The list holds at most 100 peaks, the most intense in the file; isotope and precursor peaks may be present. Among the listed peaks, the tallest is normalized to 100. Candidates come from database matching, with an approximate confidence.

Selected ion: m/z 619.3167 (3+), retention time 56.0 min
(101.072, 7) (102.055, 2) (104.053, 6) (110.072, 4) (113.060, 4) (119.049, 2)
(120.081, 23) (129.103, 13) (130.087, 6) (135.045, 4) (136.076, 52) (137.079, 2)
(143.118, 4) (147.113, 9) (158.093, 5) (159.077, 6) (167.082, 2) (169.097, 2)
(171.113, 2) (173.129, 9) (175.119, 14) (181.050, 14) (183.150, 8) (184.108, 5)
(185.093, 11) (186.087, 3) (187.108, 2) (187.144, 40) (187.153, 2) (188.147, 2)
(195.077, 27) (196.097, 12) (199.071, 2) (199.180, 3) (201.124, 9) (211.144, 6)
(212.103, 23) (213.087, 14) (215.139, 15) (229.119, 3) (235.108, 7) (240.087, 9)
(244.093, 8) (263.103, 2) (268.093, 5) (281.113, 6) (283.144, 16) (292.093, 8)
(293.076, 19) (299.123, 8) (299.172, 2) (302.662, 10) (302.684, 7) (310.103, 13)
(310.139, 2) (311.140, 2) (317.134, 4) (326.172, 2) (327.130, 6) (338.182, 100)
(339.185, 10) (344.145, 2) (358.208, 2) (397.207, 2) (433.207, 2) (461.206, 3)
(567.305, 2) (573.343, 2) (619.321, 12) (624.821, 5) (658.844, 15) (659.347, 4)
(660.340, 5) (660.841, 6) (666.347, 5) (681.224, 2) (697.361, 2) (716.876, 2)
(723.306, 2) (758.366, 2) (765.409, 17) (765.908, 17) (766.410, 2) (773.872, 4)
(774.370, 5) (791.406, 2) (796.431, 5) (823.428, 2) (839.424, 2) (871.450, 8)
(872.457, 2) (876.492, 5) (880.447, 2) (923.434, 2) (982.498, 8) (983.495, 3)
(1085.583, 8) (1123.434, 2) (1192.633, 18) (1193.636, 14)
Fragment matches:
175.119,y1
338.182,y2
791.406,y7
567.305,y10^2+
624.821,y11^2+
660.340,y12^2+
716.876,y13^2+
765.409,y14^2+
871.450,y16^2+
212.103,b2
327.130,b3
158.093,y1-17
195.077,b2-17
310.103,b3-17
184.108,a2
310.139,internal-PDP
326.172,internal-DPL
397.207,internal-DPLA
136.076,Y immonium
137.079,Y immonium iso1
339.185,y2 iso1
660.841,y12^2+ iso1
765.908,y14^2+ iso1
766.410,y14^2+ iso2
Rank 1: NPDPLADVSRPAAVDYR, probability 99%
Mods: none
Mass error: +3.1 ppm
Backbone bonds with an ion: 10 of 16
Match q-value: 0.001
Measured neutral mass: 1854.928 Da
Residues the ladder does not order: V8-R10, P11-D15

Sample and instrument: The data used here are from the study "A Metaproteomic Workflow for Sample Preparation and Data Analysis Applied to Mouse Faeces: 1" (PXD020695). Faecal microbial cells extracted in phosphate/Tween buffer, SDS lysis with bead beating, acetone/methanol precipitation, LysC/trypsin digestion, C18 StageTips; EASY-nLC 1200 with 20 cm C18 column, 113 min gradient, Q Exactive HF top-12 DDA with HCD. The sample: organism: mouse gut metagenome; material: faeces. Enzymatic digestion was performed using trypsin. How were the spectra acquired? On Q Exactive HF, using HCD.